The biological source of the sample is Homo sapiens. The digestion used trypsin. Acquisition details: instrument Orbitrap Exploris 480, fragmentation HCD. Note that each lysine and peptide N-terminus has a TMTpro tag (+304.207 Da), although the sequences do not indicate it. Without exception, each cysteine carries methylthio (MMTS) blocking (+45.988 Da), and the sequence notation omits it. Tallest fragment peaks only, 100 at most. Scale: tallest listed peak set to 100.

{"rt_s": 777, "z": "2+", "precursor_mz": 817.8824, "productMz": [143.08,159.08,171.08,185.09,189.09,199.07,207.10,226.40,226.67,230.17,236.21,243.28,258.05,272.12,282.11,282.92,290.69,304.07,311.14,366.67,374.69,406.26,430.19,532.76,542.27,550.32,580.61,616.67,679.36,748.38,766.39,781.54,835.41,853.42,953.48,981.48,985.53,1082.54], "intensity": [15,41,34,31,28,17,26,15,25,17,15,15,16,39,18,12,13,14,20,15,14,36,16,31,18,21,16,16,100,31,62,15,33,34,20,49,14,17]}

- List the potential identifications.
  * TGSESSQTGTSTTS | 99%

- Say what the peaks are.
  207.10,y2
406.26,b1
550.32,b3
679.36,b4
766.39,b5
853.42,b6
981.48,b7
1082.54,b8
189.09,y2-H2O
748.38,b5-H2O
835.41,b6-H2O
953.48,a7
159.08,int TG

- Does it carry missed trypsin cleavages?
  Zero missed sites.

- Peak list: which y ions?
  y2.

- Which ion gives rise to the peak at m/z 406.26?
  m/z 406.26 represents b1, namely the first residue (T), charge 1+.

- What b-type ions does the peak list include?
  b1, b3, b4, b5, b6, b7 and b8.